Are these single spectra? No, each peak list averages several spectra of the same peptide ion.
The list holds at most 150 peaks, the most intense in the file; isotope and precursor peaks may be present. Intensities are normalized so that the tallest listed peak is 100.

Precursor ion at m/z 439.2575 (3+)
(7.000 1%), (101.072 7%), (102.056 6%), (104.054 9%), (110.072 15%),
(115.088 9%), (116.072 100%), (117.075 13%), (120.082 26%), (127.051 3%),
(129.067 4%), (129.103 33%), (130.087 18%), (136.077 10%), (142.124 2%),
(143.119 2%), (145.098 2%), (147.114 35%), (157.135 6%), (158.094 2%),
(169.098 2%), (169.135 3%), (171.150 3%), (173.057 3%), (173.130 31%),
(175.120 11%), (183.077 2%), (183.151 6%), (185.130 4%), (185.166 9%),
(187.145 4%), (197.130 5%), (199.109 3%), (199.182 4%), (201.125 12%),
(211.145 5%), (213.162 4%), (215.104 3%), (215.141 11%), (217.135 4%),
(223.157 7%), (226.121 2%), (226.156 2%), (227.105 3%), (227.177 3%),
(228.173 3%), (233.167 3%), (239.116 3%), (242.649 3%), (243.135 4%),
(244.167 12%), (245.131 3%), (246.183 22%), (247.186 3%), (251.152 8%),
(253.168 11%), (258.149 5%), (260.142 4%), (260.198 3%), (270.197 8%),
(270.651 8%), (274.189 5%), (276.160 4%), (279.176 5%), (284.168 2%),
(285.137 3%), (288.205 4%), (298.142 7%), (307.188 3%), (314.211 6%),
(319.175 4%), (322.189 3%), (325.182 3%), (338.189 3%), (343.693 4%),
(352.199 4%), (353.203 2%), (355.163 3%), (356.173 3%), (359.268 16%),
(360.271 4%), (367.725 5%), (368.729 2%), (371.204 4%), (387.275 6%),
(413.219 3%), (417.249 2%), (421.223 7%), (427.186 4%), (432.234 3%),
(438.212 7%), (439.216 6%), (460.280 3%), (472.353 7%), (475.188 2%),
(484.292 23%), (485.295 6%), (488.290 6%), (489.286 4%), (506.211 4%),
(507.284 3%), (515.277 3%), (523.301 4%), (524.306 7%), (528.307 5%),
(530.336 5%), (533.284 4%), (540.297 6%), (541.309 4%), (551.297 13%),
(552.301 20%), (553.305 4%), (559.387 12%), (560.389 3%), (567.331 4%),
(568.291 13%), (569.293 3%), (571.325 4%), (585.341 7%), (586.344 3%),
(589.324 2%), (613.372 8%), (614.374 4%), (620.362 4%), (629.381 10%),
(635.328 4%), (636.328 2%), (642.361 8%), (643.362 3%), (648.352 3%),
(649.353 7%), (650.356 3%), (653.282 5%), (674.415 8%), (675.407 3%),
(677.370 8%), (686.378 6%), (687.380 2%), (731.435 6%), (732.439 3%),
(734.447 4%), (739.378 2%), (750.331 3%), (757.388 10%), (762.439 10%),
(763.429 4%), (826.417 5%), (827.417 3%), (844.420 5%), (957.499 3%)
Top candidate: LRVDTGDSLIVK, 99%
Modifications: none; Calculated mass: 1314.7507 Da; Matched intensity: 29%
Matched peaks: y1-H2O = 129.103, y1-NH3 = 130.087, y1 = 147.114, y2-H2O = 228.173, b4²⁺ = 242.649, y2 = 246.183, y2 iso1 = 247.186, b2-NH3 = 253.168, b2 = 270.197, b5-H2O²⁺ = 284.168, internal-SLI = 314.211, y3 = 359.268, y3 iso1 = 360.271, internal-RVD = 371.204, y4 = 472.353, b4 = 484.292, b4 iso1 = 485.295, y10-NH3²⁺ = 515.277, y5 = 559.387, y5 iso1 = 560.389, b5-H2O = 567.331, b5 = 585.341, b5 iso1 = 586.344, a6 = 614.374, b6 = 642.361, b6 iso1 = 643.362, y6 = 674.415, y6 iso1 = 675.407, y7 = 731.435, y7 iso1 = 732.439, b7-H2O = 739.378, b7 = 757.388, b8-H2O = 826.417, b8-H2O iso1 = 827.417, b8 = 844.420, b9 = 957.499

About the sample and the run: Taxonomy: Escherichia coli. Fragmentation: HCD.